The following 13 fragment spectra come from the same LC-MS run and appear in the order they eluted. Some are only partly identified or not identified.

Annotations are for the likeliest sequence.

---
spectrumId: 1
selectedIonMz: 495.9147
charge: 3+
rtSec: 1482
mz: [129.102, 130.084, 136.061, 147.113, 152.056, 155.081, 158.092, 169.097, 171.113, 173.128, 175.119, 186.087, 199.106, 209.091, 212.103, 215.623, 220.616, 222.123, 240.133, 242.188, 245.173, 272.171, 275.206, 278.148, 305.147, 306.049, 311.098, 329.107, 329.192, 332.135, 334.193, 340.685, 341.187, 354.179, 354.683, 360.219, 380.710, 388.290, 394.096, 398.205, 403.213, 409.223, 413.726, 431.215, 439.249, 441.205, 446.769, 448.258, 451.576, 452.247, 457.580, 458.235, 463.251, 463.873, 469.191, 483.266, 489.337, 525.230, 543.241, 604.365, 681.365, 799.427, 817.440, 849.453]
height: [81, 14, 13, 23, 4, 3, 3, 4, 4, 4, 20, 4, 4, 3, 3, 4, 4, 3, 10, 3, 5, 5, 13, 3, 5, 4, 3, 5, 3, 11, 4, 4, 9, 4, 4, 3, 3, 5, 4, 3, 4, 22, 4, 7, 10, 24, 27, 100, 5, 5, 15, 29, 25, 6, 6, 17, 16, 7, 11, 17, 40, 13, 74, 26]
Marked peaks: 147.113 (y1 +K), 275.206 (y2 +K), 388.290 (y3 +L), 489.337 (y4 +T), 245.173 (y4 2+), 604.365 (y5 +D), 458.235 (b4), 129.102 (y1-H2O), 130.084 (y1-NH3), 380.710 (y7-H3PO4 2+), 817.440 (y8-H3PO4), 409.223 (y8-H3PO4 2+), 240.133 (b2-NH3), 354.179 (b3-NH3), 441.205 (b4-NH3), 220.616 (b4-H2O 2+), 463.251 (precursor-H3PO4 3+)
Possible sequences:
- KQNSLGS(ph)SDTLKK | 65%
- KQNSLGSS(ph)DTLKK | 35%
The fragments leave the site open.

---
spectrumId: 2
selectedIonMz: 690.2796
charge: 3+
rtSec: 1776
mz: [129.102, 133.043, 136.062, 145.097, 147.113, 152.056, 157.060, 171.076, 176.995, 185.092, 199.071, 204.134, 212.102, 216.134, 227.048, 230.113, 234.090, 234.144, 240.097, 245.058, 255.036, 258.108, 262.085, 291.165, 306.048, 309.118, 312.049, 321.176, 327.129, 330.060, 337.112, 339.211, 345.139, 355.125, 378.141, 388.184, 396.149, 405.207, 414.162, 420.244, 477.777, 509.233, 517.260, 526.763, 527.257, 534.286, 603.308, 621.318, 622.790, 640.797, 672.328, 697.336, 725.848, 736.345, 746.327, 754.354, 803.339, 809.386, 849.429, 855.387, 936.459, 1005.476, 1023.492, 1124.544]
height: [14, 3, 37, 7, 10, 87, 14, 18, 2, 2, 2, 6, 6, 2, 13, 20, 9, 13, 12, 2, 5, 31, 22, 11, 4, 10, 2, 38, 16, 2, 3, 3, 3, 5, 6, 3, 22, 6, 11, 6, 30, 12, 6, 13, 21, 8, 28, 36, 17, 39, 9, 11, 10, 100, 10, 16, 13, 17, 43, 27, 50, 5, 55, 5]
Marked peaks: 147.113 (y1 +K), 204.134 (y2 +G), 291.165 (y3 +S), 405.207 (y4 +N), 603.308 (y6 +PT), 746.327 (y14 2+), 803.339 (y16 2+ +GG), 262.085 (b2 +TC(cam)), 129.102 (y1-H2O), 388.184 (y4-NH3), 672.328 (y7-H3PO4), 809.386 (y8-H3PO4), 697.336 (y14-H3PO4 2+), 725.848 (y15-H3PO4 2+), 754.354 (y16-H3PO4 2+), 855.387 (y18-H3PO4 2+), 234.090 (a2), 133.043 (C(cam) immonium)
Possible sequences:
- TC(cam)SDGGPSSELAHS(ph)PTNSGK | 98%
Calculated mass: 2067.8205 Da

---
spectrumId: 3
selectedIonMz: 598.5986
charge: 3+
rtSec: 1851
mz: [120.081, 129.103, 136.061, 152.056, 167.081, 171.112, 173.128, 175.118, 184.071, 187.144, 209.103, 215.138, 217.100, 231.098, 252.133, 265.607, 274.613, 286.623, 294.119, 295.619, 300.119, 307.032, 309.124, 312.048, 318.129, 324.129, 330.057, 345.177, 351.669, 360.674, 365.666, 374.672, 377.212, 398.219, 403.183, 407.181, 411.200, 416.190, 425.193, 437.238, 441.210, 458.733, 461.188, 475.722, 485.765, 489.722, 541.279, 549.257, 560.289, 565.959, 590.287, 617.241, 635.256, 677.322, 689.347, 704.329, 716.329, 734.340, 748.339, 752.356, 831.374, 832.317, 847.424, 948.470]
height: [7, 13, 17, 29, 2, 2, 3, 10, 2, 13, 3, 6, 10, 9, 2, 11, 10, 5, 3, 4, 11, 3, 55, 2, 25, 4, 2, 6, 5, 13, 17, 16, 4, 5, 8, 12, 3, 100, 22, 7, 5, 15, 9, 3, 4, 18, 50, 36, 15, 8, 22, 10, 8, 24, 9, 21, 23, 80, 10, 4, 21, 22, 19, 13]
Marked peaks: 175.118 (y1 +R), 377.212 (y3 +TT), 832.317 (y8), 209.103 (b2 +HA), 324.129 (b3 +D), 461.188 (b4 +H), 231.098 (b4 2+), 274.613 (b5 2+ +S), 635.256 (b6 +S), 318.129 (b6 2+), 748.339 (b7 +L), 374.672 (b7 2+), 425.193 (b8 2+ +T), 590.287 (y6-H3PO4), 677.322 (y7-H3PO4), 734.340 (y8-H3PO4), 847.424 (y9-H3PO4), 948.470 (y10-H3PO4), 265.607 (b5-H2O 2+), 617.241 (b6-H2O), 309.124 (b6-H2O 2+), 365.666 (b7-H2O 2+), 831.374 (b8-H2O), 416.190 (b8-H2O 2+), 171.112 (int(LG)), 187.144 (int(LT-CO)), 215.138 (int(LT))
Possible sequences:
- HADHSSLTLGSGS(ph)STTR | 45%
- HADHSSLTLGSGSS(ph)TTR | 45%
The fragments leave the site open.

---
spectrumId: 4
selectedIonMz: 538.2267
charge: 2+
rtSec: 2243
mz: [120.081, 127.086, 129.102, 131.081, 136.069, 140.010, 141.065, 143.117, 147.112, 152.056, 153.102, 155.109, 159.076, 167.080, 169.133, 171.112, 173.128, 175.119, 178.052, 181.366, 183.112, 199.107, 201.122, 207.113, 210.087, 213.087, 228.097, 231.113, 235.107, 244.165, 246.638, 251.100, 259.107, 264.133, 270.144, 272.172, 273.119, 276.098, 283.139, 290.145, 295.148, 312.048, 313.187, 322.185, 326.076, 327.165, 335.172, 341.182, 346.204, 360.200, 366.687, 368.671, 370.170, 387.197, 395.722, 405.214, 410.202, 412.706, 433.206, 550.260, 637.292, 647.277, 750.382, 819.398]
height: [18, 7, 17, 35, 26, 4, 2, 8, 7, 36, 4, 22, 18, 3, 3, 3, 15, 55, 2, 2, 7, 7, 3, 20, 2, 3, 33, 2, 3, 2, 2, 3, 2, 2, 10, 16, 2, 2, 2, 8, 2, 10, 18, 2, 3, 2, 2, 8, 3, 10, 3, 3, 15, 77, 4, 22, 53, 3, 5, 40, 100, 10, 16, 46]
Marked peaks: 175.119 (y1 +R), 290.145 (y2 +D), 387.197 (y3 +P), 550.260 (y4 +Y), 637.292 (y5 +S), 750.382 (y6 +L), 159.076 (b2 +SA), 326.076 (b3 +S(ph)), 273.119 (y2-NH3), 370.170 (y3-NH3), 366.687 (y6-H2O 2+), 819.398 (y7-H3PO4), 410.202 (y7-H3PO4 2+), 141.065 (b2-H2O), 228.097 (b3-H3PO4), 341.182 (b4-H3PO4), 131.081 (a2), 173.128 (int(LS-CO)), 183.112 (int(LS-H2O)), 201.122 (int(LS)), 213.087 (int(PD)), 251.100 (int(SY))
Possible sequences:
- SAS(ph)LSYPDR | 99%
Calculated mass: 1074.4383 Da

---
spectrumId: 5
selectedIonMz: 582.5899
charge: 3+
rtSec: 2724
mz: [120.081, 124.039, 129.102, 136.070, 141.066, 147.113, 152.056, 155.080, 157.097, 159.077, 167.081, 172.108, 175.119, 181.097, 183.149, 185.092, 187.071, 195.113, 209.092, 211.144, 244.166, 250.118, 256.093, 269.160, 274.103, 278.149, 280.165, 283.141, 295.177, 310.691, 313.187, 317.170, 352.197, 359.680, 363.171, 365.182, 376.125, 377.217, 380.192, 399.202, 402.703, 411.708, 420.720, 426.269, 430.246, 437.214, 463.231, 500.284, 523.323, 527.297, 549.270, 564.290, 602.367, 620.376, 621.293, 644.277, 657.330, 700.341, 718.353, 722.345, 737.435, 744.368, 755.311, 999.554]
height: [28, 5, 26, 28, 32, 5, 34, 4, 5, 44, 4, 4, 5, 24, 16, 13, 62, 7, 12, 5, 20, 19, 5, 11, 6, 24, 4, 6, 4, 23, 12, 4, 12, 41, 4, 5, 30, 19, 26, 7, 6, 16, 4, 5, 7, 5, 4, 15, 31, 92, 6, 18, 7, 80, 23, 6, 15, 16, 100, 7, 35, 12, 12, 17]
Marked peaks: 147.113 (y1 +K), 244.166 (y2 +P), 718.353 (y6), 359.680 (y6 2+), 549.270 (y10 2+), 187.071 (b2 +GE), 274.103 (b3 +S), 129.102 (y1-H2O), 313.187 (y3-H3PO4), 157.097 (y3-H3PO4 2+), 426.269 (y4-H3PO4), 523.323 (y5-H3PO4), 620.376 (y6-H3PO4), 700.341 (y6-H2O), 310.691 (y6-H3PO4 2+), 999.554 (y10-H3PO4), 500.284 (y10-H3PO4 2+), 256.093 (b3-H2O), 159.077 (a2), 155.080 (int(PG)), 167.081 (int(SP-H2O)), 183.149 (int(PI-CO)), 185.092 (int(SP)), 195.113 (int(PP)), 211.144 (int(PI)), 283.141 (int(PGQ)), 376.125 (int(PPT(ph))), 380.192 (int(PPGQ))
Possible sequences:
- GESPPT(ph)PPGQPPIS(ph)PK | 90%
- GES(ph)PPTPPGQPPIS(ph)PK | 5%
The fragments leave the site open.
Calculated mass: 1744.7474 Da

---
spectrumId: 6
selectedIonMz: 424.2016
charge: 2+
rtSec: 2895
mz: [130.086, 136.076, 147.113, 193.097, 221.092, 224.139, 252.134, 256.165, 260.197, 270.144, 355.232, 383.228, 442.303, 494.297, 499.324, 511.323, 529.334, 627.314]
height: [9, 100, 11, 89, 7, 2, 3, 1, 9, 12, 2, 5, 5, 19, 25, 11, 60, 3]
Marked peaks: 147.113 (y1 +K), 260.197 (y2 +L), 627.314 (y5 +SS(ph)L), 221.092 (b2 +GY), 130.086 (y1-NH3), 442.303 (y4-H3PO4), 529.334 (y5-H3PO4), 193.097 (a2), 136.076 (Y immonium)
Possible sequences:
- GYSS(ph)LLK | 75%
- GYS(ph)SLLK | 20%
The fragments leave the site open.

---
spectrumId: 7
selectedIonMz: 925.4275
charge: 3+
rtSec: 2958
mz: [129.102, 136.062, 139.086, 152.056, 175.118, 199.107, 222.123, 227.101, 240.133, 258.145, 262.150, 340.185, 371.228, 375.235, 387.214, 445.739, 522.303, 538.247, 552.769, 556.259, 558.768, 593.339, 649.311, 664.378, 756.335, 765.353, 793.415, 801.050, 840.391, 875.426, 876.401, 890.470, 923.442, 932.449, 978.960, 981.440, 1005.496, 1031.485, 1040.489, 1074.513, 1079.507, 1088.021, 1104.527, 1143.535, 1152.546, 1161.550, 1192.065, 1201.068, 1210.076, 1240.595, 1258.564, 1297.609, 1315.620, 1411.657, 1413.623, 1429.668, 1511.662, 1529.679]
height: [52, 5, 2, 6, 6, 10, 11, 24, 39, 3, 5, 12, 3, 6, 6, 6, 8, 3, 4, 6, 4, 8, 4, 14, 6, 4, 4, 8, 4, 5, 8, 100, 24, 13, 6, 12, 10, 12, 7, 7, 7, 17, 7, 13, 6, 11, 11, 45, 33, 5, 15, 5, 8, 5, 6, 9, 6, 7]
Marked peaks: 175.118 (y1 +R), 262.150 (y2 +S), 375.235 (y3 +L), 522.303 (y4 +F), 593.339 (y5 +A), 664.378 (y6 +A), 793.415 (y7 +E), 890.470 (y8 +P), 445.739 (y8 2+), 1005.496 (y9 +D), 981.440 (y18 2+), 258.145 (b2 +EK), 1074.513 (y10-H3PO4), 1161.550 (y11-H3PO4), 1315.620 (y13-H3PO4), 1429.668 (y14-H3PO4), 932.449 (y18-H3PO4 2+), 1040.489 (y20-H3PO4 2+), 1210.076 (y23-H3PO4 2+), 240.133 (b2-H2O), 558.768 (b10-H2O 2+), 199.107 (int(PE-CO)), 227.101 (int(PE)), 340.185 (int(PEL)), 556.259 (int(PELSE))
Possible sequences:
- EKPELSEPSHLNGPSS(ph)DPEAAFLSR | 65%
- EKPELSEPSHLNGPS(ph)SDPEAAFLSR | 25%
- EKPELSEPS(ph)HLNGPSSDPEAAFLSR | 10%
The fragments leave the site open.

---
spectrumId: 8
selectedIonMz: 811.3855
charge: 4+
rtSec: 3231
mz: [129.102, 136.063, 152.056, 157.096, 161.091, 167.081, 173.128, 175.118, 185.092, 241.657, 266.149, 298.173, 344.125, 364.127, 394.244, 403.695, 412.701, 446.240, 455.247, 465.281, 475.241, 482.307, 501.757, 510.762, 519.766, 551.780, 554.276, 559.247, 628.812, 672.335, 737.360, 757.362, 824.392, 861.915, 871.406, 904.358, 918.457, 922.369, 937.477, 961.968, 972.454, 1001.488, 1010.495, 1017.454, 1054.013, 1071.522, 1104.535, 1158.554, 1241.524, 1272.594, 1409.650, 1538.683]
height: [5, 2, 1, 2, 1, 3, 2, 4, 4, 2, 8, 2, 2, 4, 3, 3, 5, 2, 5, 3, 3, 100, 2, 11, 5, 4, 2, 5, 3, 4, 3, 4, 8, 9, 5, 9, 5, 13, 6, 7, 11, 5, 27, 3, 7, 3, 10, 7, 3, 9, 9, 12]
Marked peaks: 175.118 (y1 +R), 482.307 (y4 +PPL), 241.657 (y4 2+), 757.362 (y6 +C(cam)D), 871.406 (y7 +N), 972.454 (y8 +T), 1071.522 (y9 +V), 1158.554 (y10 +S), 1272.594 (y11 +N), 1409.650 (y12 +H), 861.915 (y15 2+ +AEL), 918.457 (y16 2+ +I), 961.968 (y17 2+ +S), 1010.495 (y18 2+ +P), 1054.013 (y19 2+ +S), 1104.535 (y20 2+ +T), 364.127 (b3 +S(ph)PV), 922.369 (b8), 465.281 (y4-NH3), 1001.488 (y18-H2O 2+), 167.081 (b2-H3PO4), 266.149 (b3-H3PO4), 394.244 (b4-H3PO4), 737.360 (b7-H3PO4), 824.392 (b8-H3PO4), 904.358 (b8-H2O), 412.701 (b8-H3PO4 2+), 937.477 (b9-H3PO4), 519.766 (b10-H3PO4 2+), 157.096 (int(SP-CO)), 185.092 (int(SP)), 298.173 (int(PSI)), 344.125 (int(PMD))
Possible sequences:
- S(ph)PVKPMDSITSPSIAELHNSVTNC(cam)DPPLR | 99%
Calculated mass: 3241.5149 Da

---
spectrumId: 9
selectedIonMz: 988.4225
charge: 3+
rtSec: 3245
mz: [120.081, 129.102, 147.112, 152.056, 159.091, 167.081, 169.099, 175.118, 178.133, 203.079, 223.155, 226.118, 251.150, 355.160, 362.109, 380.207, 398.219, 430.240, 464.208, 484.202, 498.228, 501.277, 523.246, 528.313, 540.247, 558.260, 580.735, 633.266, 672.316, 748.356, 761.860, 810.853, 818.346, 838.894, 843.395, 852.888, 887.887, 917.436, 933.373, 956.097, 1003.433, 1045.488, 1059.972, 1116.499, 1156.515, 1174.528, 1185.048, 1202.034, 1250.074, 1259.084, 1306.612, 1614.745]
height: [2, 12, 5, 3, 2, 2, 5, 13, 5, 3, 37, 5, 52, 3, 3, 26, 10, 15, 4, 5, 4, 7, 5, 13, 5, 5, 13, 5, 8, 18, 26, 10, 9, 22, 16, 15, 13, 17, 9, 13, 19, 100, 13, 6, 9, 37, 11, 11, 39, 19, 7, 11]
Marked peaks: 175.118 (y1 +R), 464.208 (y4 +SSD), 748.356 (y8), 1045.488 (y11 +PAE), 523.246 (y11 2+), 1174.528 (y12 +E), 251.150 (b2 +HL), 398.219 (b3 +F), 1156.515 (y12-H2O), 1614.745 (y16-H3PO4), 843.395 (y17-H3PO4 2+), 380.207 (b3-H2O), 223.155 (a2), 355.160 (int(PAEG)), 120.081 (F immonium), 159.091 (W immonium)
Possible sequences:
- HLFSST(ph)ENLAAGS(ph)WKEPAEGGGLSSDR | 55%
- HLFSS(ph)TENLAAGS(ph)WKEPAEGGGLSSDR | 15%
- HLFS(ph)STENLAAGS(ph)WKEPAEGGGLSSDR | 15%
The fragments leave the site open.

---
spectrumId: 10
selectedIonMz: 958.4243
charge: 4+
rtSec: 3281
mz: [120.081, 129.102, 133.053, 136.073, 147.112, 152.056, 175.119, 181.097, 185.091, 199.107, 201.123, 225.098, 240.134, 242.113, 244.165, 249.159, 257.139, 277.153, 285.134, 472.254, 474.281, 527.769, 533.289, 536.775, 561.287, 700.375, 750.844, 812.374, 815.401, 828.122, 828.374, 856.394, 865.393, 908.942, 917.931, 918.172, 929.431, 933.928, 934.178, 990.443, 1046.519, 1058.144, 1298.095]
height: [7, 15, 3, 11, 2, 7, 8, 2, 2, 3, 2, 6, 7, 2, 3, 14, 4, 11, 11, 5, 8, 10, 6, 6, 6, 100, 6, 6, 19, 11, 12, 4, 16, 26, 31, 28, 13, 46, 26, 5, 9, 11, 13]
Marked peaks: 175.119 (y1 +R), 474.281 (y3 +WL), 700.375 (y5 +PE), 815.401 (y6 +D), 472.254 (y7 2+ +K), 536.775 (y8 2+ +E), 277.153 (b2 +LY), 561.287 (b4 +FH), 527.769 (y8-H2O 2+), 750.844 (y12-H3PO4 2+), 249.159 (a2), 533.289 (a4), 933.928 (precursor-H3PO4 4+), 225.098 (int(HS)), 257.139 (int(FH-CO)), 285.134 (int(FH)), 120.081 (F immonium), 136.073 (Y immonium), 934.178 (precursor-H3PO4 4+ isotope)
Possible sequences:
- LYFHSDTC(cam)LPLRPQEM(ox)EVDS(ph)EDEKDPEWLR | 50%
- LYFHS(ph)DTC(cam)LPLRPQEM(ox)EVDSEDEKDPEWLR | 25%
- LYFHSDT(ph)C(cam)LPLRPQEM(ox)EVDSEDEKDPEWLR | 10%
The fragments leave the site open.

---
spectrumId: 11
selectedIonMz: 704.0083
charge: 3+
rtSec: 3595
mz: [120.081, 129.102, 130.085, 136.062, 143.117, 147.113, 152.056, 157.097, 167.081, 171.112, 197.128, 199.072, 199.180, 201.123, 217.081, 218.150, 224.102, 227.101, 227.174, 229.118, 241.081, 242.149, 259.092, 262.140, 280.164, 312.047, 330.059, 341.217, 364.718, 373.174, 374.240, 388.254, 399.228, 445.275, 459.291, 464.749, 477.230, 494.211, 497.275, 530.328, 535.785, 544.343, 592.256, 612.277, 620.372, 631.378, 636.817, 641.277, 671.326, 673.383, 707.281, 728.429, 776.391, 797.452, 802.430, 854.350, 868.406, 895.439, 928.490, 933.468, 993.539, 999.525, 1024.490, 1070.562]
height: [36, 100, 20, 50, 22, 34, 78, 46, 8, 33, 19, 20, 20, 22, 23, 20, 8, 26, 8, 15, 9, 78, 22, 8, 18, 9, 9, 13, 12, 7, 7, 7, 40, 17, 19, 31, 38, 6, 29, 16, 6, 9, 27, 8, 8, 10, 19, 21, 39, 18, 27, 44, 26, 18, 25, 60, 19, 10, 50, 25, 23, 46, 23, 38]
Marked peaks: 147.113 (y1 +K), 218.150 (y2 +A), 388.254 (y4 +AV), 459.291 (y5 +A), 530.328 (y6 +A), 631.378 (y7 +T), 728.429 (y8 +P), 364.718 (y8 2+), 242.149 (b3 +GAI), 129.102 (y1-H2O), 130.085 (y1-NH3), 201.123 (y2-NH3), 797.452 (y9-H3PO4), 399.228 (y9-H3PO4 2+), 928.490 (y10-H3PO4), 464.749 (y10-H3PO4 2+), 999.525 (y11-H3PO4), 1070.562 (y12-H3PO4), 535.785 (y12-H3PO4 2+)
Possible sequences:
- GAILSEEELAAMS(ph)PTAAAVAK | 99%
Calculated mass: 2109.0065 Da

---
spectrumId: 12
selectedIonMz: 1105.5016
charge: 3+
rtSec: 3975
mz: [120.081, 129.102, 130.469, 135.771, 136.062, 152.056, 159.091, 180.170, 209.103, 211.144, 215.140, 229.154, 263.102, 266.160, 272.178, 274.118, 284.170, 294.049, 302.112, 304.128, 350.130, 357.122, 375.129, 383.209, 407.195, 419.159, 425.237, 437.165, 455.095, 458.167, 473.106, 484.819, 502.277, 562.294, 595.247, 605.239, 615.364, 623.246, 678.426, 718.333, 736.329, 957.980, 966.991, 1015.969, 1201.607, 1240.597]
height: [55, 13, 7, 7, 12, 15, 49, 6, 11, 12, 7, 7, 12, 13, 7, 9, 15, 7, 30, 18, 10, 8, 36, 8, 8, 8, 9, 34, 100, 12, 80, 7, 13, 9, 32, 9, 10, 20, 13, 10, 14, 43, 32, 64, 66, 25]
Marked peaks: 284.170 (y2 +HK), 502.277 (y4 +FA), 615.364 (y5 +L), 1201.607 (y11), 1015.969 (y18 2+), 437.165 (b4), 623.246 (b5 +W), 736.329 (b6 +L), 129.102 (y1-H2O), 266.160 (y2-H2O), 966.991 (y18-H3PO4 2+), 304.128 (b3-H2O), 419.159 (b4-H2O), 605.239 (b5-H2O), 595.247 (a5), 209.103 (int(AH)), 211.144 (int(PL)), 215.140 (int(LT)), 263.102 (int(FD)), 274.118 (int(DW-CO)), 302.112 (int(DW)), 425.237 (int(DPLV)), 562.294 (int(PLVDH)), 120.081 (F immonium), 159.091 (W immonium)
Possible sequences:
- SSFDWLTGSSTDPLVDHTS(ph)PSSDSLLFAHK | 80%
- SSFDWLTGSSTDPLVDHT(ph)SPSSDSLLFAHK | 10%
- other | 10%
The fragments leave the site open.

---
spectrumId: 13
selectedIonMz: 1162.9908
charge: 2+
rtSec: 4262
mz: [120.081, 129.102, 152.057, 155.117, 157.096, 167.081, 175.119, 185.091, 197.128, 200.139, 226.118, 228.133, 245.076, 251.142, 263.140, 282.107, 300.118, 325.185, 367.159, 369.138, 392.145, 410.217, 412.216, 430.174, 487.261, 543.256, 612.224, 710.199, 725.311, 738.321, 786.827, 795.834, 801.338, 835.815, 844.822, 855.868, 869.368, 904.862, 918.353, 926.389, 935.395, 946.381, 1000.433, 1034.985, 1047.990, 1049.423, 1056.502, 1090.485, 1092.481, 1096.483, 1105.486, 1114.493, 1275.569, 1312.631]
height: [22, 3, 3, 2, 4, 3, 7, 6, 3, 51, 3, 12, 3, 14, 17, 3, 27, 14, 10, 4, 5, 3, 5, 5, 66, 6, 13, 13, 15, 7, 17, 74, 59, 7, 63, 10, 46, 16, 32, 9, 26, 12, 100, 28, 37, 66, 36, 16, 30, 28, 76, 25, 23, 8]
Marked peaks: 263.140 (y2 +ML), 410.217 (y3 +F), 1090.485 (y9), 1275.569 (y11 +GQ), 1049.423 (y18 2+), 228.133 (b2 +NL), 325.185 (b3 +P), 412.216 (b4 +S), 1000.433 (y18-H3PO4 2+), 200.139 (a2), 282.107 (int(PSD-H2O)), 300.118 (int(PSD)), 392.145 (int(EDF)), 710.199 (int(PSDS(ph)QD)), 120.081 (F immonium)
Possible sequences:
- NLPSDS(ph)QDLGQHGLEEDFML | 85%
- other | 15%
Calculated mass: 2323.9668 Da

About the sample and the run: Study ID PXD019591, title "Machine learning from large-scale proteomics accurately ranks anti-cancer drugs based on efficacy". The sample analysed here came from Homo sapiens. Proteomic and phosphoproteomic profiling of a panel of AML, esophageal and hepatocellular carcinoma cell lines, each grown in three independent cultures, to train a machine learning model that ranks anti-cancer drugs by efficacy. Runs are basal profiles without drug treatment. The sample: material: cancer cell line. Proteins were digested with trypsin. The mass spectrometer used for acquisition was Q Exactive Plus.